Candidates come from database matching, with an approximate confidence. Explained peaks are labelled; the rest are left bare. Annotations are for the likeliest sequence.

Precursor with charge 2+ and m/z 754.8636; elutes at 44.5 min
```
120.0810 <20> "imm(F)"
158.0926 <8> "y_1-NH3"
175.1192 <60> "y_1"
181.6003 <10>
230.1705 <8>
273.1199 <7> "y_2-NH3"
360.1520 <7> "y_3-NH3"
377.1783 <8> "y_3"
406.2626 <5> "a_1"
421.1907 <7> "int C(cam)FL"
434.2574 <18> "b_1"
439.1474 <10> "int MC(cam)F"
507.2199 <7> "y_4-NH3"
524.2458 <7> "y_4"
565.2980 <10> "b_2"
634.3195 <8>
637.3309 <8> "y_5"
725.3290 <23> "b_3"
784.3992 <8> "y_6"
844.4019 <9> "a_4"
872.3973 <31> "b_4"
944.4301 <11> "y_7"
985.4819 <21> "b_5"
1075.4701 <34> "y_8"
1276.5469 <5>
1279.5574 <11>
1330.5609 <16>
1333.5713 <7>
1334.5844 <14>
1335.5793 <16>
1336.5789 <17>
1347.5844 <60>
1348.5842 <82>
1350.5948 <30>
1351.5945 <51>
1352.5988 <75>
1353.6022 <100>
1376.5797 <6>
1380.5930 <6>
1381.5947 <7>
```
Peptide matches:
* (tmtpro)-EMC(cam)FLFSDR | 99%
Modifications: a TMTpro tag on the N-terminus and carbamidomethylation on C3
Formula: C60[13C]7H102N14[15N]2O19S2
Theoretical neutral mass: 1507.7124 Da
Matched intensity: 38%
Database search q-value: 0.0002
Protein: Adenylosuccinate lyase (Adsl, P54822)
Measured neutral mass: 1507.713 Da

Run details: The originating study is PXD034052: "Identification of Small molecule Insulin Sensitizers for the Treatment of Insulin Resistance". Sample source (organism): Mus musculus. Reduction, alkylation, SP3 cleanup, trypsin/Lys-C digestion, TMTpro-16plex labelling, pooling, basic pH reverse-phase fractionation (24 fractions, 12 analysed), stage-tip desalting, LC-MS/MS on Orbitrap Eclipse. Recorded for this sample: multiplex: pooled TMTpro-16plex channels of mixed experimental conditions. Protease for the digest: trypsin. Instrument = Orbitrap Eclipse; fragmentation = HCD.